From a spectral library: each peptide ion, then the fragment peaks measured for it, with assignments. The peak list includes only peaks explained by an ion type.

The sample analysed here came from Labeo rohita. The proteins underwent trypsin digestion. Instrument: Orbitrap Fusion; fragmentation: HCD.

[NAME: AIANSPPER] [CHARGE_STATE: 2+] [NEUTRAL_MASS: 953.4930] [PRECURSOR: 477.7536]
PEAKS
102.05: 18 = imm(E)
129.11: 36 = imm(R)
157.13: 892 = a2
158.09: 19 = y1-NH3
175.12: 122 = y1
185.13: 397 = b2
186.09: 60 = int(AN)
195.11: 18 = int(PP)
202.08: 38 = int(NS)
227.10: 19 = int(PE)
249.64: 76 = y4 2+
255.11: 26 = int(ANS-H2O)
256.16: 76 = b3
273.12: 56 = int(ANS)
284.15: 55 = y5-H2O 2+
293.15: 27 = y5 2+
304.16: 25 = y2
401.21: 108 = y3
481.24: 66 = y4-NH3
498.26: 436 = y4
567.29: 30 = y5-H2O
568.27: 30 = y5-NH3
585.30: 295 = y5
682.31: 68 = y6-NH3
699.34: 390 = y6
752.36: 29 = y7-H2O
753.35: 131 = y7-NH3
770.37: 999 = y7
Probability: 0.99